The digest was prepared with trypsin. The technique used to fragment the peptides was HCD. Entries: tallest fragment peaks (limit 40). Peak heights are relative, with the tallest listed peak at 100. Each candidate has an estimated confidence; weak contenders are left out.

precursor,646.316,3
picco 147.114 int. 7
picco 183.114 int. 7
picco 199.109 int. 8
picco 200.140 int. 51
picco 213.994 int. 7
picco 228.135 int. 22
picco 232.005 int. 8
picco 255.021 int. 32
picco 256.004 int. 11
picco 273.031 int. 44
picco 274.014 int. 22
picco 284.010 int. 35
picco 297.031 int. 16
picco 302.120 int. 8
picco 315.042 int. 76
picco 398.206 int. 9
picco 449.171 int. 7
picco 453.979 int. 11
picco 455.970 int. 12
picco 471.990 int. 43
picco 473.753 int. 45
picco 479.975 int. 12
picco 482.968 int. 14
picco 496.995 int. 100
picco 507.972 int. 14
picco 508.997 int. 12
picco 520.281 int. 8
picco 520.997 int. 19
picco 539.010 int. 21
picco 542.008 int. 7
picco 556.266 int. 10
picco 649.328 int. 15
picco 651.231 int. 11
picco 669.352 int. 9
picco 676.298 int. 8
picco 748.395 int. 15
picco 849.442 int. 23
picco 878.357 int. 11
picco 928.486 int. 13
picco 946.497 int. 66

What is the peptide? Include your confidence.
#1 NISTMESDLPTVEELMK: 99%

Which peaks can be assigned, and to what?
147.114 y_1 | 200.140 a_2 | 228.135 b_2 | 398.206 b_4-H2O | 449.171 STME internal | 473.753 y_8^2 | 520.281 y_4 | 556.266 PTVEE internal | 649.328 y_5 | 669.352 PTVEEL internal | 676.298 b_6 | 748.395 y_6 | 849.442 y_7 | 878.357 b_8 | 928.486 y_8-H2O | 946.497 y_8

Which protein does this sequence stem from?
Centrosomal protein of 162 kDa (CEP162, Q5TB80), residues 336 to 352.

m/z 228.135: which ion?
Ion: b_2. m/z: 228.135. Corresponds to the first 2 residues (NI), charge 1+.